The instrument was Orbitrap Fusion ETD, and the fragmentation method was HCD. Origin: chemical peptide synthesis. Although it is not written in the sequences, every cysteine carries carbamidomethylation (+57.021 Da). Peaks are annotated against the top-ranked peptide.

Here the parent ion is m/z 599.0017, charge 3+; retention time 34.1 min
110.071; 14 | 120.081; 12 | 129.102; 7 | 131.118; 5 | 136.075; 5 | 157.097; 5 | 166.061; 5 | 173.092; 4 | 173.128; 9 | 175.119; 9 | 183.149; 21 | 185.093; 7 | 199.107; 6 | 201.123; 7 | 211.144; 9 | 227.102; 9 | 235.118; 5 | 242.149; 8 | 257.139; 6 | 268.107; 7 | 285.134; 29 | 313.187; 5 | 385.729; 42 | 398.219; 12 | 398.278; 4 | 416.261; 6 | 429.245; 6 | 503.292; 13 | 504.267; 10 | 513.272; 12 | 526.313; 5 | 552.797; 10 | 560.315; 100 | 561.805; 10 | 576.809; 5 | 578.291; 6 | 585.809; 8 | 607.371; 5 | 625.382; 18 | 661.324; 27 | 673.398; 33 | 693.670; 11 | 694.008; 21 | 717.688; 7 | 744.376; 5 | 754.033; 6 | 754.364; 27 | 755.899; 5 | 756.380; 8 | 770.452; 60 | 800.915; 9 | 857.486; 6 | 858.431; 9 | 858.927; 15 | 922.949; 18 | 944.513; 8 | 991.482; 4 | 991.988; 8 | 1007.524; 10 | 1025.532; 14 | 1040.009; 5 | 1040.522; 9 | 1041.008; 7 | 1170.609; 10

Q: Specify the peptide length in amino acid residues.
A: The peptide is 17 residues long.

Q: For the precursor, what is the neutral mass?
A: M = (m/z − 1.00728) × 3 = 1793.983 Da.

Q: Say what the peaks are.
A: y1 +R at 175.119, y4 +AIG at 416.261, y5 +S at 503.292, y6 +G at 560.315, y7 +I at 673.398, y8 +P at 770.452, y8++ at 385.729, y9 +S at 857.486, y9++ at 429.245, y10 +S at 944.513, y12 +PE at 1170.609, y12++ at 585.809, b2 +FH at 285.134, b3 +L at 398.219, b4 +K at 526.313, b5 +V at 625.382, b9 at 1025.532, b9++ at 513.272, b10++ +P at 561.805, y12-H2O++ at 576.809, b5-H2O at 607.371, b9-H2O at 1007.524, b9-H2O++ at 504.267, b10-H2O++ at 552.797, a2 at 257.139, int. SP-CO at 157.097, int. PI-CO at 183.149, int. SP at 185.093, int. PE-CO at 199.107, int. PI at 211.144, int. PE at 227.102, int. AIG at 242.149, H immonium at 110.071, F immonium at 120.081

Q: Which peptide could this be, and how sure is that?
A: FHLKVPESSPIGSAIGR
Confidence: high
Lower-ranked matches: none